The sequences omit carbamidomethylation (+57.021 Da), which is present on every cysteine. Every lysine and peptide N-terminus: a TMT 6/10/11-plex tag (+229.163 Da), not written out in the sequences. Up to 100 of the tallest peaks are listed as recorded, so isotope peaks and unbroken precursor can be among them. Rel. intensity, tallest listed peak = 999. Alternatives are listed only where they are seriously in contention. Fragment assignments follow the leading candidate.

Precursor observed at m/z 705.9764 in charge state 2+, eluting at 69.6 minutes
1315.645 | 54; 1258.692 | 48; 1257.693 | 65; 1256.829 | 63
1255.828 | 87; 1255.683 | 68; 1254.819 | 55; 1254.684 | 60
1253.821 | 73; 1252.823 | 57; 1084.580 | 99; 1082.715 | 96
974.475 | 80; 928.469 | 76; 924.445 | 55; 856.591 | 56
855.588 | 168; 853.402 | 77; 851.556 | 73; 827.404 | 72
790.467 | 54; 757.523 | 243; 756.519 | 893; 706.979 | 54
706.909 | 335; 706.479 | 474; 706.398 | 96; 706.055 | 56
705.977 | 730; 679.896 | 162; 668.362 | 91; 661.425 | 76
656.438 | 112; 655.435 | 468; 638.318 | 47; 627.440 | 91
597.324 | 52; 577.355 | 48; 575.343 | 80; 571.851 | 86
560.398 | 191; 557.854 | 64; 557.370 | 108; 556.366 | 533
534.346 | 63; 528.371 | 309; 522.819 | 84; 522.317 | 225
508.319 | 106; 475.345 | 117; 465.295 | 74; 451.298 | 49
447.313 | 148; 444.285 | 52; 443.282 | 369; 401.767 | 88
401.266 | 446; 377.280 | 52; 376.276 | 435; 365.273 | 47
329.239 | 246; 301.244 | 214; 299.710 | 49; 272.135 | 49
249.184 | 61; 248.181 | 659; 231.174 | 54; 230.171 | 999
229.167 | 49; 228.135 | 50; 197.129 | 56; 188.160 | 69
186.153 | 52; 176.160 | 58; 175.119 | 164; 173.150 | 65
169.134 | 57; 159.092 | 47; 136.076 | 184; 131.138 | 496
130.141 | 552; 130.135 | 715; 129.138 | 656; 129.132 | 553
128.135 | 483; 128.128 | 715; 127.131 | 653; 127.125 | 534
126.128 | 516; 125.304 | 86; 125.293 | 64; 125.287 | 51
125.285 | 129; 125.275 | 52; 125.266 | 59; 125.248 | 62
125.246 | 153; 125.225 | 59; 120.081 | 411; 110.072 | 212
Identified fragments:
376.276 → y1 +K
447.313 → y2 +A
560.398 → y3 +I
756.519 → y5 +PV
855.588 → y6 +V
1082.715 → y8 +NI
329.239 → b1 +V
443.282 → b2 +N
556.366 → b3 +I
655.435 → b4 +V
851.556 → b6 +PV
301.244 → a1
528.371 → a3
627.440 → a4
705.977 → prec²⁺
230.171 → tag ion
126.128 → reporter
127.125 → reporter
127.131 → reporter
128.128 → reporter
128.135 → reporter
129.132 → reporter
129.138 → reporter
130.135 → reporter
130.141 → reporter
131.138 → reporter
231.174 → tag ion+i
377.280 → y1+i
444.285 → b2+i
557.370 → b3+i
656.438 → b4+i
706.479 → prec²⁺+i
706.979 → prec²⁺+2i
757.523 → y5+i
856.591 → y6+i
Best match: VNIVPVIAK
ID confidence: more likely than not
Lower-ranked matches: VNIVPVLAK [less likely]
Leucine and isoleucine cannot be told apart here.

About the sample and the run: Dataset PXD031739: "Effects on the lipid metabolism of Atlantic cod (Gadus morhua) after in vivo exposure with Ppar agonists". organism=Gadus morhua. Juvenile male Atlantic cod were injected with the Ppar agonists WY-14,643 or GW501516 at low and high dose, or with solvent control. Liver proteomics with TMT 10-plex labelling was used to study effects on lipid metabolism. Sample conditions: material: liver. The proteins were cleaved with trypsin. Tandem mass spectra were obtained on Q Exactive by means of HCD fragmentation.